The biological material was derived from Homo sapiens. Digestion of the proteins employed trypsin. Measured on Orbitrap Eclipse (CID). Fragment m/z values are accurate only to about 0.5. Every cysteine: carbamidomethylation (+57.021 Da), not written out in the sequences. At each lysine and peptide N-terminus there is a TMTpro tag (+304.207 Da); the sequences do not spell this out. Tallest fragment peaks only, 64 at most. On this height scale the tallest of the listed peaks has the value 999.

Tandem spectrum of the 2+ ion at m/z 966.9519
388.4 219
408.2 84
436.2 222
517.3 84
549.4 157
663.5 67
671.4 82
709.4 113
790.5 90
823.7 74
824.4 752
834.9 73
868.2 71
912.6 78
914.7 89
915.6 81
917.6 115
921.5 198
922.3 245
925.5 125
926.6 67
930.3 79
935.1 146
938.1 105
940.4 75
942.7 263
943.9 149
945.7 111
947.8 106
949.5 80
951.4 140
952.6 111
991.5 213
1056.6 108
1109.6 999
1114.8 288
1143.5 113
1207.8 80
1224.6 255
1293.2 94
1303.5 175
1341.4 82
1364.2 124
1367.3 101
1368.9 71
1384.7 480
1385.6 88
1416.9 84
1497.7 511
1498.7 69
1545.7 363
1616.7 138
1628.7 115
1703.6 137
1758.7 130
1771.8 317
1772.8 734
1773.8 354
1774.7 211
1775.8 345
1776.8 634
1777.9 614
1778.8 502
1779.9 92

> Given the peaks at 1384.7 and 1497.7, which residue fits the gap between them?
Observed difference: 113.0. Matching residue: leucine or isoleucine (L/I). Residue mass: 113.1.

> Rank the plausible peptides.
  MLCDTW[+31.9898]CIEAAAR (prob. 0.90)

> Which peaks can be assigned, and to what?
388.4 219 y4
408.2 84 a1
436.2 222 b1
517.3 84 y5
549.4 157 b2
663.5 67 ?
671.4 82 ?
709.4 113 b3
790.5 90 y7
823.7 74 ?
824.4 752 b4
834.9 73 ?
868.2 71 ?
912.6 78 ?
914.7 89 ?
915.6 81 ?
917.6 115 ?
921.5 198 ?
922.3 245 ?
925.5 125 b5
926.6 67 b5 13C
930.3 79 ?
935.1 146 ?
938.1 105 ?
940.4 75 ?
942.7 263 ?
943.9 149 ?
945.7 111 ?
947.8 106 ?
949.5 80 ?
951.4 140 ?
952.6 111 ?
991.5 213 y8-NH3
1056.6 108 ?
1109.6 999 y9
1114.8 288 ?
1143.5 113 b6
1207.8 80 ?
1224.6 255 y10
1293.2 94 ?
1303.5 175 b7
1341.4 82 ?
1364.2 124 ?
1367.3 101 ?
1368.9 71 ?
1384.7 480 y11
1385.6 88 y11 13C
1416.9 84 ?
1497.7 511 y12
1498.7 69 y12 13C
1545.7 363 b9
1616.7 138 b10
1628.7 115 ?
1703.6 137 ?
1758.7 130 b12
1771.8 317 ?
1772.8 734 ?
1773.8 354 ?
1774.7 211 ?
1775.8 345 ?
1776.8 634 ?
1777.9 614 ?
1778.8 502 ?
1779.9 92 ?

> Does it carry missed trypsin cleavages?
None.